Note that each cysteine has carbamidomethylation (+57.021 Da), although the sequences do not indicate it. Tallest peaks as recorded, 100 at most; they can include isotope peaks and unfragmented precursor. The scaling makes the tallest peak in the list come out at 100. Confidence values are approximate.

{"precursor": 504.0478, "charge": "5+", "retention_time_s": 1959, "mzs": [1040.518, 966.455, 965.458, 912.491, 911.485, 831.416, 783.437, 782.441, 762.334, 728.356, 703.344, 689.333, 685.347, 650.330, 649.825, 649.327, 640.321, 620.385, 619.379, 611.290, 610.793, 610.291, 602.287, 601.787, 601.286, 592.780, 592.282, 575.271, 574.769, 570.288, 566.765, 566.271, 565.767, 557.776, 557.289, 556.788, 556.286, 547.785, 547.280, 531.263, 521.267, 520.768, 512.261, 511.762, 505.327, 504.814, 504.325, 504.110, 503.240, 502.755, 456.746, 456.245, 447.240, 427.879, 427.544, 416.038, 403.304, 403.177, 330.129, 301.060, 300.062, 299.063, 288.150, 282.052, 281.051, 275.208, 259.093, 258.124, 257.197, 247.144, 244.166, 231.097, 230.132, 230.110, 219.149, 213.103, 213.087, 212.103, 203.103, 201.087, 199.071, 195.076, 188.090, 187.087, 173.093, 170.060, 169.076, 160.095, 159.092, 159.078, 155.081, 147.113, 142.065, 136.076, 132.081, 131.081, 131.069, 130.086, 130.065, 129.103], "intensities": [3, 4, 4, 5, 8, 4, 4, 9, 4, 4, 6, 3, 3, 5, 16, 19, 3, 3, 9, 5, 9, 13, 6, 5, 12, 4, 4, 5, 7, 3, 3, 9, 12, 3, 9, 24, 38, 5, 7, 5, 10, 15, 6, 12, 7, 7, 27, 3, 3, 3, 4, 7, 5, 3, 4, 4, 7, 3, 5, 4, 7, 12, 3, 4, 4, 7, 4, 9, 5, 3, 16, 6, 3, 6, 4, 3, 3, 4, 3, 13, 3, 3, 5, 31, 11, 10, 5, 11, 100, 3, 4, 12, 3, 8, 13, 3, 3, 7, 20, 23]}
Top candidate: MRDKATQTESAWAEEYSEKKK
ID confidence: secure, 99%
Molecular formula: C107H170N30O38S | Calculated monoisotopic mass: 2515.2013 Da | Error: +0.5 ppm | Explained intensity: 67% | Observed mass: 2515.203 Da
Matched peaks: 147.11 -> y(1) +K, 275.21 -> y(2) +K, 403.30 -> y(3) +K, 619.38 -> y(5) +SE, 782.44 -> y(6) +Y, 911.49 -> y(7) +E, 456.25 -> y(7)²⁺, 1040.52 -> y(8) +E, 520.77 -> y(8)²⁺, 556.29 -> y(9)²⁺ +A, 649.33 -> y(10)²⁺ +W, 728.36 -> y(12)²⁺ +SA, 288.15 -> b(2) +MR, 403.18 -> b(3) +D, 831.42 -> b(7), 574.77 -> b(10)²⁺ +TES, 610.29 -> b(11)²⁺ +A, 129.10 -> y(1)-H2O, 130.09 -> y(1)-NH3, 257.20 -> y(2)-H2O, 447.24 -> y(7)-H2O²⁺, 511.76 -> y(8)-H2O²⁺, 547.28 -> y(9)-H2O²⁺, 640.32 -> y(10)-H2O²⁺, 685.35 -> b(6)-H2O, 565.77 -> b(10)-H2O²⁺, 601.29 -> b(11)-H2O²⁺, 131.08 -> SA-CO internal, 155.08 -> AT-H2O internal, 159.08 -> SA internal, 173.09 -> AT internal, 201.09 -> AE internal, 203.10 -> TE-CO internal, 213.09 -> TE-H2O internal, 231.10 -> TE internal, 258.12 -> AW internal, 259.09 -> EE internal, 330.13 -> AEE internal, 136.08 -> Imm-Y, 159.09 -> Imm-W, 160.10 -> Imm-W 13C, 456.75 -> y(7)²⁺ 13C, 512.26 -> y(8)-H2O²⁺ 13C, 521.27 -> y(8)²⁺ 13C, 547.79 -> y(9)-H2O²⁺ 13C, 556.79 -> y(9)²⁺ 13C, 557.29 -> y(9)²⁺ 13C2, 566.27 -> b(10)-H2O²⁺ 13C, 575.27 -> b(10)²⁺ 13C, 601.79 -> b(11)-H2O²⁺ 13C, 602.29 -> b(11)-H2O²⁺ 13C2, 610.79 -> b(11)²⁺ 13C, 611.29 -> b(11)²⁺ 13C2, 620.39 -> y(5) 13C, 649.83 -> y(10)²⁺ 13C, 650.33 -> y(10)²⁺ 13C2, 912.49 -> y(7) 13C

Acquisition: Sample origin: Homo sapiens. Peptides were fragmented with HCD.